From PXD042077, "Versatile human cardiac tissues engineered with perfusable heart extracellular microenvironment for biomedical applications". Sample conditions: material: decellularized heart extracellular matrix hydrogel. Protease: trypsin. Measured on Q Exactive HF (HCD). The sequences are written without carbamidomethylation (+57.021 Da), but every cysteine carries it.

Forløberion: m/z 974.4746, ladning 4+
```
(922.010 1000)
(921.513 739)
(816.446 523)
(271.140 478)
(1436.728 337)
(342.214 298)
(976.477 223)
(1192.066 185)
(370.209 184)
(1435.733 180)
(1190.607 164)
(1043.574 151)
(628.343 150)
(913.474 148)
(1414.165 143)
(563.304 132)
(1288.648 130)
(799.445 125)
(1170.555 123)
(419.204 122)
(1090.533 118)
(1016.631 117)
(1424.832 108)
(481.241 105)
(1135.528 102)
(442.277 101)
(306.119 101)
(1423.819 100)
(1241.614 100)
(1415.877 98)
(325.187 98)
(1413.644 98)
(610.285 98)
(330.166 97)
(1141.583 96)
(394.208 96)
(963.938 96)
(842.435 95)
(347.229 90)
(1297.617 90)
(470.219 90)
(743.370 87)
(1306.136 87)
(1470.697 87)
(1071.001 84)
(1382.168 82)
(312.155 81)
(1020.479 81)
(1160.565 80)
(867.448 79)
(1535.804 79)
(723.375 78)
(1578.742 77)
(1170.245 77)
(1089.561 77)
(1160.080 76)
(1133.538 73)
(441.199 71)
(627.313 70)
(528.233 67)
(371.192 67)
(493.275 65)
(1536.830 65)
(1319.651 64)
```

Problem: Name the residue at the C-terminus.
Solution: That is lysine (K).

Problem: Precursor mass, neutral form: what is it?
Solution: Computed: 3893.869 Da. Method: (m/z − 1.00728) × 4.

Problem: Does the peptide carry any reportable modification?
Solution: Yes, it carries oxidation on M22.

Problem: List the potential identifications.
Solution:
1. VGNVQELSELSEQVLETLHDAM(ox)HETLCPGVTDISK (confidence 98%)

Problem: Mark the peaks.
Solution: b3 at 271.140; internal ELS-18 at 312.155; internal ELS at 330.166; a4 at 342.214; y3 at 347.229; b4 at 370.209; internal QEL at 371.192; b5-17 at 481.241; y5 at 563.304; b6-17 at 610.285; b6 at 627.313; y8 at 816.446; y17^2+ at 963.938; y9 at 976.477; y18^2+ at 1020.479; y19^2+ at 1071.001; y10 at 1089.561; y20^2+ at 1135.528; y11 at 1190.607; y21^2+ at 1192.066; y12 at 1319.651

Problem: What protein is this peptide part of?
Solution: Collagen alpha-3(VI) chain (COL6A3, A0A8D0XST9), residues 1798 to 1832; the same sequence is also encoded elsewhere (other genes: 96).

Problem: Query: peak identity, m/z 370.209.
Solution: The ion observed at m/z 370.209 is b4. It represents the first 4 residues (VGNV), charge 1+.

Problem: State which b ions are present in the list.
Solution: b3, b4 and b6.